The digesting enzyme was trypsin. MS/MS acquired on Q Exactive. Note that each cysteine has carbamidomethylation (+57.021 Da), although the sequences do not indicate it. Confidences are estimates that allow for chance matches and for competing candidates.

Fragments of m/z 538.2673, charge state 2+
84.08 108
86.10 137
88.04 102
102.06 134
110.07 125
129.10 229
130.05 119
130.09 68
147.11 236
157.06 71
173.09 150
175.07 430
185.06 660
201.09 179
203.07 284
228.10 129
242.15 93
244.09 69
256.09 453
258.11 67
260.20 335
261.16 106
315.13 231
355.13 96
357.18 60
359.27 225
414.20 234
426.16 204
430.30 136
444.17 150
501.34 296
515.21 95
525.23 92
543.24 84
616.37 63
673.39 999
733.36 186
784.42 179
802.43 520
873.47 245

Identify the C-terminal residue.
Lysine, K.

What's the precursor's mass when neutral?
Neutral mass = 2 × (m/z − 1.00728) = 1074.520 Da.

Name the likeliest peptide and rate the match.
1. DSAEGDAAVLK | almost certain, 99%

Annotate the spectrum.
y1 at 147.11, y2 at 260.20, y3 at 359.27, y4 at 430.30, y5 at 501.34, y6 at 616.37, y7 at 673.39, y8 at 802.43, y9 at 873.47, b2 at 203.07, y1-H2O at 129.10, y1-NH3 at 130.09, y8-H2O at 784.42, b2-H2O at 185.06, b3-H2O at 256.09, a1 at 88.04, a2 at 175.07, int(AE-CO) at 173.09, int(AE) at 201.09, int(AAV) at 242.15, int(GDA) at 244.09, int(AEG) at 258.11, int(GDAA) at 315.13, int(DAAV) at 357.18, Imm-K-NH3 at 84.08, Imm-L/I at 86.10, Imm-E at 102.06